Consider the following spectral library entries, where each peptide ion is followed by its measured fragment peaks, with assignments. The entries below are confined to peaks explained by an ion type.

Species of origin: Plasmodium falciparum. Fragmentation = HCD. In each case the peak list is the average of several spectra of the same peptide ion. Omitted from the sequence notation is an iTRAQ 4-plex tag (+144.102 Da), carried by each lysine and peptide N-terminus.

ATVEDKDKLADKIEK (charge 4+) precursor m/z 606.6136
145.109 , 16 [intact tag]
216.146 , 5 [b1]
291.215 , 46 [y1]
317.194 , 5 [b2]
388.232 , 7 [int(DK)]
402.245 , 11 [y2-H2O]
403.274 , 100 [y4 2+]
416.263 , 6 [b3]
420.257 , 14 [y2]
459.634 , 22 [y8 3+]
496.304 , 6 [y6 2+]
524.283 , 21 [b7 2+]
533.342 , 12 [y3]
540.307 , 14 [b11 3+]
545.307 , 12 [b4]
572.356 , 8 [int(DKLA)]
588.708 , 96 [y10 3+]
602.113 , 31 [precursor-H2O 4+]
602.365 , 25 [precursor-H2O 4+ iso1]
627.050 , 18 [y11 3+]
631.039 , 8 [b12 3+]
660.332 , 38 [b5]
668.733 , 5 [b13 3+]
670.065 , 8 [y12 3+]
688.947 , 24 [y8 2+]
703.089 , 7 [y13 3+]
711.749 , 8 [b14 3+]
736.771 , 21 [y14 3+]
805.541 , 12 [y4]
809.955 , 36 [b11 2+]
1047.556 , 7 [b7]
Conf.: very high

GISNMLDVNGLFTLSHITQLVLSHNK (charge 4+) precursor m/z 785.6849
110.071 , 24 [immonium H]
145.108 , 13 [intact tag]
197.128 , 10 [int(TL-H2O)]
215.139 , 13 [int(TL)]
225.098 , 19 [int(SH)]
291.215 , 82 [y1]
315.215 , 9 [b2]
338.183 , 12 [int(LSH)]
384.237 , 9 [b3-H2O]
388.231 , 24 [y2-NH3]
402.247 , 19 [b3]
405.258 , 62 [y2]
498.279 , 19 [b4-H2O]
516.290 , 98 [b4]
542.317 , 49 [y3]
592.349 , 16 [y9 2+]
619.336 , 21 [a5]
628.028 , 10 [y15 3+]
629.350 , 80 [y4]
647.330 , 100 [b5]
648.895 , 12 [y10 2+]
717.422 , 19 [y11 2+]
742.432 , 52 [y5]
760.412 , 29 [b6]
760.936 , 15 [y12 2+]
761.429 , 19 [y12 2+ iso1]
781.424 , 10 [precursor-NH3 4+]
781.679 , 9 [precursor-NH3 4+ iso1]
817.477 , 12 [y13 2+]
841.502 , 25 [y6]
868.004 , 24 [y14 2+]
875.442 , 96 [b7]
941.537 , 28 [y15 2+]
954.590 , 10 [y7]
974.509 , 20 [b8]
1026.590 , 11 [y17 2+]
1183.693 , 18 [y9]
Conf.: very high